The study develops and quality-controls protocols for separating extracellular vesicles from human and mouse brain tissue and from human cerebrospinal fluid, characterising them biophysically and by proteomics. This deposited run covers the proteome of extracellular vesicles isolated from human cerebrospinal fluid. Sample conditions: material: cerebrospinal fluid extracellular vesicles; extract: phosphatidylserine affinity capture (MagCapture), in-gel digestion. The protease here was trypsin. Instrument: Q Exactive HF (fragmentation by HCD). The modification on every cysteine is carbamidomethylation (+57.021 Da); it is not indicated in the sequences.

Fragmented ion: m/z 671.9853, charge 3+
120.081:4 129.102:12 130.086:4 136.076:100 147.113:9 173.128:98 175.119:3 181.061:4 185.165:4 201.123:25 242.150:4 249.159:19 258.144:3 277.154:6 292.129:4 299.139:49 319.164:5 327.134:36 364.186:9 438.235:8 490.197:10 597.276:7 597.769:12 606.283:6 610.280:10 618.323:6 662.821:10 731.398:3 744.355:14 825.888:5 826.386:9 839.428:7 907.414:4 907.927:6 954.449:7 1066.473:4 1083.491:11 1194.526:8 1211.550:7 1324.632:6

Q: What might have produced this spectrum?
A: SLYYYIQQ[+0.9840]DTKGDYQK [98%]

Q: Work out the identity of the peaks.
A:
mz,ion
147.113,y1
438.235,y3
610.280,y5
839.428,y7
954.449,y8
1083.491,y9
1211.550,y10
606.283,y10++
1324.632,y11
662.821,y11++
744.355,y12++
825.888,y13++
907.414,y14++
201.123,b2
364.186,b3
129.102,y1-H2O
130.086,y1-NH3
258.144,y2-NH3
1066.473,y9-NH3
1194.526,y10-NH3
597.276,y10-H2O++
597.769,y10-NH3++
173.128,a2
242.150,IQ internal
249.159,LY-CO internal
277.154,LY internal
292.129,YQ internal
299.139,YY-CO internal
327.134,YY internal
490.197,YYY internal
136.076,imm(Y)
826.386,y13++ 13C

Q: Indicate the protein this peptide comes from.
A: Annexin A2 (ANXA2, P07355, Homo sapiens), residues 314 to 329; number of other genes with the same peptide: 2.

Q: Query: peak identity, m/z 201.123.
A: m/z 201.123 represents b2, namely the first 2 residues (SL), charge 1+.

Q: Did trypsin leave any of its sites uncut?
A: The count is 1, after K11.